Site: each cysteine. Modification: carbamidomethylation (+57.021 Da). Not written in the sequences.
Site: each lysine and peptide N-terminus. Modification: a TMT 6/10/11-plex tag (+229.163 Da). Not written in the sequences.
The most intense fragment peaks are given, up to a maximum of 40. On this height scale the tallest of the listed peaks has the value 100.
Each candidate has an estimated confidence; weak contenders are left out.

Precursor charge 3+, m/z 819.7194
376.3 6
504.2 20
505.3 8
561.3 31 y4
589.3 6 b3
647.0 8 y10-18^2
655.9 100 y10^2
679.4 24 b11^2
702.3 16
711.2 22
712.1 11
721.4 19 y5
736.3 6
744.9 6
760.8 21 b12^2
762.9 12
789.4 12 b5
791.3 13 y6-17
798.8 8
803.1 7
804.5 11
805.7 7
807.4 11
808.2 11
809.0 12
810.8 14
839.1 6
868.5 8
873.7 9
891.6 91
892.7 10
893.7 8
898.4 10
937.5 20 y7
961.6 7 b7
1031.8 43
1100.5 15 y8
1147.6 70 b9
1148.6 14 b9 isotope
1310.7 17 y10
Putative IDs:
* QACLSGDGEPLYESCPVW(kyn)R (85%)
Modified residues: oxidation to kynurenine on W18
Molecular formula: C102[13C]4H162N27[15N]O35S2
Monoisotopic mass: 2456.1303 Da
Mass error: +2.5 ppm
Backbone bonds with an ion: 8 of 18
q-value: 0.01
Protein match: CRE-TAG-53 protein (PAPYR_2922, A0ABQ8UND7)
Precursor neutral mass: 2456.136 Da

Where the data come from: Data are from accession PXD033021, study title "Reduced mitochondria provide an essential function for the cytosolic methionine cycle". Species: Paratrimastix pyriformis. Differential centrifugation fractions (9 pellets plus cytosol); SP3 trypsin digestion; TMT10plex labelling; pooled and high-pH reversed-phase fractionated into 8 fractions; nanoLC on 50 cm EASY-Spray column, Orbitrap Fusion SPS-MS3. Digested with trypsin. Acquired on Orbitrap Fusion with CID. MS2 resolution: low (0.5 m/z tolerance).